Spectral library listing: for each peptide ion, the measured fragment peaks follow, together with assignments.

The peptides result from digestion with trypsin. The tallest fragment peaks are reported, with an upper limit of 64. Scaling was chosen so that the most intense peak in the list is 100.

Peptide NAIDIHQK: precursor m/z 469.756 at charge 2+
<70.029, 3>
<70.065, 11>
<71.180, 2>
<72.081, 21>
<76.719, 2>
<84.045, 5> = imm(Q-NH3)
<84.081, 33> = imm(K-NH3)
<86.097, 100> = imm(L/I)
<87.055, 14> = a1
<88.039, 20> = imm(D)
<91.760, 2>
<93.561, 3>
<101.060, 4>
<101.071, 4> = imm(Q)
<105.066, 11>
<110.071, 26> = imm(H)
<122.970, 3>
<124.264, 3>
<129.102, 22> = y1-H2O
<129.386, 2>
<130.086, 17> = y1-NH3
<133.043, 3>
<141.066, 17>
<147.113, 20> = y1
<157.134, 10>
<158.092, 49> = a2
<185.165, 35>
<186.087, 40> = b2
<204.133, 3>
<213.159, 9>
<229.119, 4> = ID internal
<240.134, 3>
<248.069, 5>
<254.147, 3>
<258.147, 5> = y2-NH3
<259.000, 3>
<266.125, 6> = HQ internal
<267.116, 30>
<275.172, 5> = y2
<284.143, 10>
<299.172, 11> = b3
<317.088, 4>
<330.148, 23>
<349.133, 10>
<361.551, 3>
<362.205, 5>
<366.177, 4> = DIH internal
<377.214, 3> = y6²⁺
<412.230, 14> = y3
<441.179, 11>
<479.260, 4> = IDIH internal
<494.238, 3> = DIHQ internal
<525.312, 11> = y4
<640.340, 28> = y5
<726.338, 14>
<753.426, 11> = y6
How sure: confident

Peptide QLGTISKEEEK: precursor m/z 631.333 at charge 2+
<129.105, 9>
<136.073, 16>
<147.115, 10> = y1
<196.138, 9>
<197.125, 15>
<214.154, 20> = a2
<224.153, 7>
<225.121, 11> = b2-NH3
<241.078, 7>
<242.148, 10> = b2
<244.168, 19>
<254.150, 9>
<258.144, 13> = y2-H2O
<267.114, 9>
<276.146, 9>
<276.160, 7> = y2
<285.141, 5>
<299.172, 7> = b3
<364.184, 7>
<365.181, 9>
<382.191, 5>
<383.187, 11> = b4-NH3
<388.160, 6>
<393.145, 6>
<412.206, 6>
<429.237, 12> = b8²⁺
<451.257, 6>
<474.218, 6> = SKEE internal
<477.286, 5>
<497.224, 9>
<534.254, 10>
<598.326, 7>
<603.269, 11>
<609.263, 6>
<662.339, 9> = y5
<727.358, 6>
<731.358, 7> = y6-H2O
<740.373, 11>
<749.364, 37> = y6
<749.396, 19>
<752.385, 15>
<862.434, 12>
<862.467, 11> = y7
<869.417, 14>
<963.482, 10> = y8
<968.518, 7> = b9-H2O
<969.497, 16> = b9-NH3
<983.464, 21>
<986.507, 5> = b9
<1001.367, 7>
<1020.498, 16>
<1020.538, 25> = y9
<1020.562, 8>
<1082.478, 7>
<1098.520, 12> = b10-NH3
<1099.490, 6>
<1109.459, 6>
<1116.573, 7> = y10-NH3
<1226.620, 16>
<1243.644, 100>
<1244.685, 30>
<1261.553, 18>
<1261.670, 76> = parent
<1504.728, 12>
How sure: confident

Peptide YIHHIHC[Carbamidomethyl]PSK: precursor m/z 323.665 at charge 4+
<91.054, 17>
<93.045, 2>
<101.060, 5>
<101.107, 2> = imm(K)
<110.071, 81> = imm(H)
<115.076, 2>
<116.017, 5>
<119.049, 18>
<120.081, 3>
<129.102, 27> = y1-H2O
<130.086, 13> = y1-NH3
<133.043, 23> = imm(C(cam))
<136.076, 100> = imm(Y)
<138.066, 3>
<147.044, 7>
<147.113, 15> = y1
<155.092, 2>
<157.097, 5> = y3-H2O²⁺
<166.061, 12>
<166.102, 3> = y3²⁺
<175.119, 4>
<178.134, 3>
<180.611, 3>
<185.092, 4> = PS internal
<191.972, 7>
<199.108, 2>
<203.102, 3>
<209.981, 7>
<216.134, 6> = y2-H2O
<223.155, 13> = IH-CO internal
<234.123, 4>
<234.145, 15> = y2
<249.137, 6>
<249.162, 7> = a2
<251.150, 17> = IH internal
<252.803, 5>
<258.097, 5>
<275.125, 12> = HH internal
<279.145, 2>
<298.095, 7> = HC[Carbamidomethyl] internal
<313.188, 2> = y3-H2O
<314.648, 3> = y5²⁺
<331.197, 16> = y3
<339.169, 5> = y8³⁺
<343.153, 2>
<343.659, 1>
<345.123, 3> = C[Carbamidomethyl]PS internal
<370.198, 15>
<378.700, 7>
<387.218, 2>
<388.210, 10> = IHH internal
<414.211, 3> = b3
<416.205, 5>
<439.175, 3>
<439.719, 6> = y7²⁺
<473.211, 2> = y4-H2O
<474.201, 3> = y4-NH3
<491.225, 6> = y4
<497.272, 2>
<506.250, 5>
<508.249, 3> = y8²⁺
<525.269, 4> = HHIH internal
<628.286, 4> = y5
<647.330, 1>
How sure: confident